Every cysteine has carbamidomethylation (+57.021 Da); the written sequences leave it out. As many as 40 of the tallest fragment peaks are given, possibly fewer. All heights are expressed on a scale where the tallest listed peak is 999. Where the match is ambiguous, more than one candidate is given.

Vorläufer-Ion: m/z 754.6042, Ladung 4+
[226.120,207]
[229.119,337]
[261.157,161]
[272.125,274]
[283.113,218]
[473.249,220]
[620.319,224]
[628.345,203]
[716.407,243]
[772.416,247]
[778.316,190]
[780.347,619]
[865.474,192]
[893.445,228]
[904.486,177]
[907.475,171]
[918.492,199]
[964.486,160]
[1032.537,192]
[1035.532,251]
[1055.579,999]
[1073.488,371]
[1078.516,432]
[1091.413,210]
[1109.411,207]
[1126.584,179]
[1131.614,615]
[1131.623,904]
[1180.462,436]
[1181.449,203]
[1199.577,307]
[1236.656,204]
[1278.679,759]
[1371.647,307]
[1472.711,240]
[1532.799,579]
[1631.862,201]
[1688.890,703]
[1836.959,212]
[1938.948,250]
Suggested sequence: DAQHYYN[Deamidated]SEAFGVDFSKPEIAAAEINK
Conf.: 80%
Observed mass: 3014.388 Da
Labelled peaks: y(2) = 261.157 | y(7) = 716.407 | y(10) = 1055.579 | y(14) = 1532.799 | y(15) = 1631.862 | y(16) = 1688.890 | y(17)^2 = 918.492 | b(6) = 778.316 | b(9) = 1109.411 | b(10) = 1180.462 | b(9)-18 = 1091.413 | int. GVD = 272.125

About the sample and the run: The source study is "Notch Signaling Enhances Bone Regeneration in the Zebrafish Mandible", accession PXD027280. Species: Danio rerio. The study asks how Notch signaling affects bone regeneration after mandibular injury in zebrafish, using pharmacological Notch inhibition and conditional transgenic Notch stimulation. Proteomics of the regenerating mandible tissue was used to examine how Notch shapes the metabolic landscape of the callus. Conditions of this sample: material: regenerating mandible tissue. Digestion protease: trypsin. Tandem mass spectra were obtained on Q Exactive HF. These are deconvoluted peaks, so an ion of higher charge, the precursor included, can appear at its 1+ m/z.